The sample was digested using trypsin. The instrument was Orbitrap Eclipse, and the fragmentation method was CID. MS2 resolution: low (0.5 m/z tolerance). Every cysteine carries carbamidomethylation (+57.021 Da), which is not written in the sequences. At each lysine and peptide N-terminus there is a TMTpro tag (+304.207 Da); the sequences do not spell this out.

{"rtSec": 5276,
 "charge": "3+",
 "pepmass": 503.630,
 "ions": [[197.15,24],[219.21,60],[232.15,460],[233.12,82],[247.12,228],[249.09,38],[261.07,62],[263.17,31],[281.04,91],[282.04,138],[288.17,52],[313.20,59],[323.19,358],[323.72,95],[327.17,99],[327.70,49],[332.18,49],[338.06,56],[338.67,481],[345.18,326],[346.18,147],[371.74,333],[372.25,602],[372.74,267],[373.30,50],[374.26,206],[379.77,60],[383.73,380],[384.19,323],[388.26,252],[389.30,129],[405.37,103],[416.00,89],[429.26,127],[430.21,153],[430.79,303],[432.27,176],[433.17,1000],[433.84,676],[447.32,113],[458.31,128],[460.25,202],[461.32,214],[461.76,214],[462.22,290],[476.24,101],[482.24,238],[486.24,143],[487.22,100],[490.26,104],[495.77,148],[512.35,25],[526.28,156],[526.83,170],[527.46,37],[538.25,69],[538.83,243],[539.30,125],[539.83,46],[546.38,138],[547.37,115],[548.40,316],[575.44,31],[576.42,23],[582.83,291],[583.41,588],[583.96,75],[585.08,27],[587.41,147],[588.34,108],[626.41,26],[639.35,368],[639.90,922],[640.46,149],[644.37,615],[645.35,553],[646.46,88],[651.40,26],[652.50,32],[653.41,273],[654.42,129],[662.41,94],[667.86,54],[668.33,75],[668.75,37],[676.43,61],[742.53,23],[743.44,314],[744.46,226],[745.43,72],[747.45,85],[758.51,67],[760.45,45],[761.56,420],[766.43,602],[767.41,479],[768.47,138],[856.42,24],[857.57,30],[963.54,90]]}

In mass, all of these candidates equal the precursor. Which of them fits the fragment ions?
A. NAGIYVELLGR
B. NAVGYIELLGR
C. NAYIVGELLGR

Candidate C.

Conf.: 99%
Annotated peaks: 232.15: y2, 345.18: y3, 458.31: y4, 587.41: y5, 644.37: y6, 323.19: y6 2+, 743.44: y7, 372.25: y7 2+, 429.26: y8 2+, 490.26: b2, 653.41: b3, 766.43: b4, 433.17: b5 2+, 461.76: b6 2+, 526.28: b7 2+, 582.83: b8 2+, 639.35: b9 2+, 667.86: b10 2+, 626.41: y6-H2O, 327.17: y3-H2O or b3 2+, 654.42: b3 M+1